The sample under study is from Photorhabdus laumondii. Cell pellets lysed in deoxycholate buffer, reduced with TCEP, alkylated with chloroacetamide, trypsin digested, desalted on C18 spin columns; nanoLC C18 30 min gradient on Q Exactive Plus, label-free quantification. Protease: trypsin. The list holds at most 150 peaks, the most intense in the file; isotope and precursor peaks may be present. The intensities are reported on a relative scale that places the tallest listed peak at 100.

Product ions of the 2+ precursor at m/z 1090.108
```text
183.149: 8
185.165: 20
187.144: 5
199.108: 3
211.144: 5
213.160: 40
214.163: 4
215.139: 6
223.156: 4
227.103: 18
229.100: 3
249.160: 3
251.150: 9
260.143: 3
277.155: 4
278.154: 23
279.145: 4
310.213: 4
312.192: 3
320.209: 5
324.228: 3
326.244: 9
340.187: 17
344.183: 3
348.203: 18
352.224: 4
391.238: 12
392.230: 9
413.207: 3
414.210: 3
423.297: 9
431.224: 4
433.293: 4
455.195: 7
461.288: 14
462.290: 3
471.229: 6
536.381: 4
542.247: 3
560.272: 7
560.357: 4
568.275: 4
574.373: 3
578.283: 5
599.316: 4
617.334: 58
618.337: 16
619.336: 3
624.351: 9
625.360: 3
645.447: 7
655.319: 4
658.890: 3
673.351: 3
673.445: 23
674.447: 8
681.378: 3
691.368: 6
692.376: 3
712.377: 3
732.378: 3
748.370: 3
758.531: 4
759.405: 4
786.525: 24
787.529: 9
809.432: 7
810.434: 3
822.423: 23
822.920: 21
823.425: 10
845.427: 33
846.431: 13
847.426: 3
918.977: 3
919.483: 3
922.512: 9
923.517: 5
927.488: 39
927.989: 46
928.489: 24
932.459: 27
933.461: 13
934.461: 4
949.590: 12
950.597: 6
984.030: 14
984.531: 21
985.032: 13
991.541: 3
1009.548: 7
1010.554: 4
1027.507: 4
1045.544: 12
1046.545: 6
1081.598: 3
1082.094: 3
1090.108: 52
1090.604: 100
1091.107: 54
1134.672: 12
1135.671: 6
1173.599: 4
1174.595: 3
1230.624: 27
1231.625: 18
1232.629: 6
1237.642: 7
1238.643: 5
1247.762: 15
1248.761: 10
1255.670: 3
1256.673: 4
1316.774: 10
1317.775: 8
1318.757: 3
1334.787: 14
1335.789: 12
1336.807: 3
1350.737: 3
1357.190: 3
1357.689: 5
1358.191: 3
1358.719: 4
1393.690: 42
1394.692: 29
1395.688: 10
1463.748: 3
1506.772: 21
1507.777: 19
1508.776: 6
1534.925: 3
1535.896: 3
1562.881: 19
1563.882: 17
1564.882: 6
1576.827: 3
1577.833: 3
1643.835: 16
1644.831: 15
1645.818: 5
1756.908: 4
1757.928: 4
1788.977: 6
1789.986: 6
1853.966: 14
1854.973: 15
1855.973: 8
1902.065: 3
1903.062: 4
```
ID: VILPIHLYGQISPMPEIMK
Match probability: 99%
PTMs: none; Molecular formula: C102H167N23O25S2; Calculated mass: 2178.1945 Da; Explained intensity: 88%; Bond coverage: 15 of 18; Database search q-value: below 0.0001; Protein: Aminotransferase class V-fold PLP-dependent enzyme (GPY51_07080, A0A6L9JPI1); Neutral mass: 2178.201 Da
Marked peaks: y2 278.154, y3 391.238, y5 617.334, y6 748.370, y7 845.427, y8 932.459, y9 1045.544, y10 1173.599, y11 1230.624, y12 1393.690, y13 1506.772, y14 1643.835, y14^2+ 822.423, y15 1756.908, y16 1853.966, y16^2+ 927.488, y17^2+ 984.030, b2 213.160, b3 326.244, b4 423.297, b5 536.381, b6 673.445, b7 786.525, b8 949.590, b10 1134.672, b11 1247.762, b12 1334.787, b14 1562.881, b16 1788.977, b17 1902.065, y2-H2O 260.143, y16-NH3^2+ 918.977, b12-H2O 1316.774, b12-H2O^2+ 658.890, a2 185.165, a6 645.447, a7 758.531, precursor-NH3^2+ 1081.598, precursor^2+ 1090.108, int LP-CO 183.149, int PE-CO 199.108, int LP 211.144, int IH-CO 223.156, int PE 227.103, int PM 229.100, int LY-CO 249.160, int IH 251.150, int LY 277.155, int ILP 324.228, int PEI 340.187, int PIH 348.203, int HLY 414.210, int PMPE 455.195, int LPIH 461.288, int HLYG 471.229, int PMPEI 568.275, int PIHLY 624.351, int PIHLYG 681.378, b2 isotope 214.163, int LPIH isotope 462.290, y5 isotope 618.337, y5 2nd isotope 619.336, int PIHLY isotope 625.360, b6 isotope 674.447, b7 isotope 787.529, y14^2+ isotope 822.920, y14^2+ 2nd isotope 823.425, y7 isotope 846.431, y7 2nd isotope 847.426, y16-NH3^2+ isotope 919.483, y16^2+ isotope 927.989, y16^2+ 2nd isotope 928.489, y8 isotope 933.461, y8 2nd isotope 934.461, b8 isotope 950.597, y17^2+ isotope 984.531, y17^2+ 2nd isotope 985.032, y9 isotope 1046.545, precursor-NH3^2+ isotope 1082.094, precursor^2+ isotope 1090.604, precursor^2+ 2nd isotope 1091.107, b10 isotope 1135.671, y10 isotope 1174.595, y11 isotope 1231.625, y11 2nd isotope 1232.629, b11 isotope 1248.761, b12-H2O isotope 1317.775, b12-H2O 2nd isotope 1318.757, b12 isotope 1335.789, b12 2nd isotope 1336.807, y12 isotope 1394.692, y12 2nd isotope 1395.688, y13 isotope 1507.777, y13 2nd isotope 1508.776, b14 isotope 1563.882, b14 2nd isotope 1564.882, y14 isotope 1644.831, y14 2nd isotope 1645.818, y15 isotope 1757.928, b16 isotope 1789.986, y16 isotope 1854.973, y16 2nd isotope 1855.973, b17 isotope 1903.062